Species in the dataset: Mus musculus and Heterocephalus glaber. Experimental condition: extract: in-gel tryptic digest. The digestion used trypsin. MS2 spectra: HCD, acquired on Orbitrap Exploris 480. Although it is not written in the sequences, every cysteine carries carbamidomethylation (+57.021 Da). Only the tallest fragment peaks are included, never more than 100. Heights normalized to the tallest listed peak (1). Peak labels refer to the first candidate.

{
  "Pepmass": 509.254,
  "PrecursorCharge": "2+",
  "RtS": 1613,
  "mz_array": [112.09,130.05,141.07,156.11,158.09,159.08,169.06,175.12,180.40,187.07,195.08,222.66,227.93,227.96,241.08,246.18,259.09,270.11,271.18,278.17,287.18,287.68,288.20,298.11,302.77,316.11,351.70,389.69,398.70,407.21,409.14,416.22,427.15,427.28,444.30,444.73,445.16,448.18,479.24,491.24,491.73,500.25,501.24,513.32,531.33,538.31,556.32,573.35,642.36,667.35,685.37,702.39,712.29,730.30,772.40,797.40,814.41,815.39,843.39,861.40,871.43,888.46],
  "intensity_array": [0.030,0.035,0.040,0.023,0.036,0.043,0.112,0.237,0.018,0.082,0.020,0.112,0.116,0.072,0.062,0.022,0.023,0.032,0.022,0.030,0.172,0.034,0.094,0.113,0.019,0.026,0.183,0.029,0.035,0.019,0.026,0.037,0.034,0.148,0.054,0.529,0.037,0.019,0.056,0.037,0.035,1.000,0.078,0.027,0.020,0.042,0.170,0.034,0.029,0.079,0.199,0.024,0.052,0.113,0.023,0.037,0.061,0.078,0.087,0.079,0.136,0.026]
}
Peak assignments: imm(R-NH3) at 112.09; y1-NH3 at 158.09; a2 at 159.08; b2-H2O at 169.06; y1 at 175.12; b2 at 187.07; internal-EE-H2O at 241.08; internal-EE at 259.09; y2-NH3 at 271.18; y4-H2O(2+) at 278.17; y4(2+) at 287.18; y2 at 288.20; b3-H2O at 298.11; b3 at 316.11; y5(2+) at 351.70; y6-H2O(2+) at 407.21; y6(2+) at 416.22; b4-H2O at 427.15; y3-NH3 at 427.28; y3 at 444.30; y7(2+) at 444.73; b4 at 445.16; p-H2O(2+) at 500.25; y4-NH3 at 556.32; y4 at 573.35; y5-NH3 at 685.37; y5 at 702.39; b6-H2O at 712.29; b6 at 730.30; y6-NH3 at 814.41; a7 at 815.39; b7 at 843.39; y7-NH3 at 871.43; y7 at 888.46
What it could be:
  EGEEERLR, probability 0.99
Molecular formula: C40H68N14O17
Calculated monoisotopic mass: 1016.4887 Da
Share of listed intensity explained: 77%
Cleavages seen: 7 of 7
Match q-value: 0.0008
Neutral mass: 1016.493 Da
Order not fixed by the main ion series: none